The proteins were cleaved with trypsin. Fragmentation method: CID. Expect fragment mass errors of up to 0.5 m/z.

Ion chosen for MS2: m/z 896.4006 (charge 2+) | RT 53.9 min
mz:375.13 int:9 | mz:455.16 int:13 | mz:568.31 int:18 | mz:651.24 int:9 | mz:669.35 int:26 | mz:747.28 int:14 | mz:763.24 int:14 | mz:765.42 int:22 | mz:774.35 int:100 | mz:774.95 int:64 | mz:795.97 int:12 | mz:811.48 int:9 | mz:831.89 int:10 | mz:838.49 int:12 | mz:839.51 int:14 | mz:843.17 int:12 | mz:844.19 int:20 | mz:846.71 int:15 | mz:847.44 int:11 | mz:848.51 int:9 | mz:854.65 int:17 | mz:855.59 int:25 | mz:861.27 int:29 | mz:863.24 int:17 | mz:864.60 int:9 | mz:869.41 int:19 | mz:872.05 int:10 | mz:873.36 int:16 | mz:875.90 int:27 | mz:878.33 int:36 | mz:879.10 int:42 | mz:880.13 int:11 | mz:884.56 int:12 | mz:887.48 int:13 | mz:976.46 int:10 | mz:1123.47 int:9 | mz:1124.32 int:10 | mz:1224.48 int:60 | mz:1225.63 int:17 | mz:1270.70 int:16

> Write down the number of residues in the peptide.
Number of residues: 16.

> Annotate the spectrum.
747.28 (y7); 861.27 (y8); 976.46 (y9); 1123.47 (y10); 1224.48 (y11); 774.35 (y14 2+); 455.16 (b4); 568.31 (b5); 669.35 (b6); 651.24 (b6-H2O); 887.48 (precursor-H2O 2+); 1225.63 (y11 M+1)

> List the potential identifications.
DEPLITM[Oxidation]DNPEDTGTK [high, 99%]